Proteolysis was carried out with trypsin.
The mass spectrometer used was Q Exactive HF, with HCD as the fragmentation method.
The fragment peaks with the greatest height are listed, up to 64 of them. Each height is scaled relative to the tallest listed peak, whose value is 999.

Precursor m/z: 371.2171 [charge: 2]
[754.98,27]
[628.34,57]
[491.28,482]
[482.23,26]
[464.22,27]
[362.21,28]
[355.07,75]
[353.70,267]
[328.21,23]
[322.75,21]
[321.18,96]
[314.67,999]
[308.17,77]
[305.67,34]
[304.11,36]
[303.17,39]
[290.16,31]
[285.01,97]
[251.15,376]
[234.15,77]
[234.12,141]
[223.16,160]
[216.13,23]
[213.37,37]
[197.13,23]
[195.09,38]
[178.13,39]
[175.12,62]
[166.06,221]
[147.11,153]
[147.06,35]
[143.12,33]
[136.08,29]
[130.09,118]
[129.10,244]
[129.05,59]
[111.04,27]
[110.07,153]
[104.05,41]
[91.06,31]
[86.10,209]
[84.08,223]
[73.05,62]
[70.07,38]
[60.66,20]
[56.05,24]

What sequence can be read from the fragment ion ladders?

The 2+ precursor ion, m/z 371.2171, has neutral mass 740.420 Da.

For the y series, read from the C-terminus and start from water plus a proton (19.018):
y1 147.11: +128.09 = K
y2 234.15: +87.04 = S
y3 321.18: +87.03 = S
y5 491.28: +170.10 = a mass that would fit A + V, or G + L/I
y6 628.34: +137.06 = H
Delta mass, final y ion to intact peptide (MH+): 113.09 = L/I

b ions in order from the N-terminus, measured from a proton (1.007):
b2 251.15: +250.14 = a mass that would fit H + L/I
b3 308.17: +57.02 = G

Joining the ladders at b 308.17 and y 321.18: 113.08 = L/I

It matches LHGISSK, which is 740.418 Da by calculation. Caveat: nothing in these steps tells L from I.

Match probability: 99%
Peaks accounted for:
m/z 147.11: y1+
m/z 234.15: y2+
m/z 321.18: y3+
m/z 491.28: y5+
m/z 628.34: y6+
m/z 314.67: y6++
m/z 251.15: b2+
m/z 308.17: b3+
m/z 129.10: y1-H2O+
m/z 130.09: y1-NH3+
m/z 216.13: y2-H2O+
m/z 303.17: y3-H2O+
m/z 305.67: y6-H2O++
m/z 290.16: b3-H2O+
m/z 223.16: a2+
m/z 362.21: prec-H2O++
m/z 195.09: int HG
m/z 84.08: Imm-K-NH3
m/z 86.10: Imm-L/I
m/z 110.07: Imm-H